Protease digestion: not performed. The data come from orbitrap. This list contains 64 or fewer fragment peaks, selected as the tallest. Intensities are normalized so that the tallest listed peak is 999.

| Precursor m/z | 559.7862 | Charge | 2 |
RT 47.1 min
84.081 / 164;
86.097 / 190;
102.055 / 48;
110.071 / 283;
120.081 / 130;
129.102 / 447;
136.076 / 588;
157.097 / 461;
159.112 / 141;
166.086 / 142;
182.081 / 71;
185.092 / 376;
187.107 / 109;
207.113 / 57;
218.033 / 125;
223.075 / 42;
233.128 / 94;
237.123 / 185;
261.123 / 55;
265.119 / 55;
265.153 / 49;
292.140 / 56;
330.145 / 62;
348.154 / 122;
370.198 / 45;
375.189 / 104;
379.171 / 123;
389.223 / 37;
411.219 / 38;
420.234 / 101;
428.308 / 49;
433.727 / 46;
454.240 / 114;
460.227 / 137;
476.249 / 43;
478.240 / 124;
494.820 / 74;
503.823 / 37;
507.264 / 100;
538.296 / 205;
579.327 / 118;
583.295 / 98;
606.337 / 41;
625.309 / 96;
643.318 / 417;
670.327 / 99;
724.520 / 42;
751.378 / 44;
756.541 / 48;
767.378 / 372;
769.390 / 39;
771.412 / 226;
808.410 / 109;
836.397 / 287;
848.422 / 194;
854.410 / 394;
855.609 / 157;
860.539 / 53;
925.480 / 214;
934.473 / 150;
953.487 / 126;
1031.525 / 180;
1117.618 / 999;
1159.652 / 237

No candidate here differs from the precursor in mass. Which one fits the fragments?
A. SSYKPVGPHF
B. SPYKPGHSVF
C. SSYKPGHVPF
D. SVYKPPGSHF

Answer: B (SPYKPGHSVF). b and y ions that find a matching peak: 3 for A, 12 for B, 3 for C and 5 for D.

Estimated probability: 99%
Fragment matches: 84.081 immonium K-17, 110.071 immonium H, 120.081 immonium F, 136.076 immonium Y, 157.097 a2, 159.112 int. SV-28, 166.086 y1, 185.092 b2, 187.107 int. SV, 233.128 int. PY-28, 261.123 int. PY, 265.153 y2, 292.140 int. PGH, 330.145 b3-18, 348.154 b3, 375.189 b7-18^2, 379.171 int. PGHS, 420.234 int. KPGH, 476.249 b4, 478.240 int. PGHSV, 507.264 y9-18^2, 625.309 y6-18, 643.318 y6, 767.378 b7, 771.412 y7, 836.397 b8-18, 854.410 b8, 925.480 a9, 934.473 y8, 953.487 b9, 1031.525 y9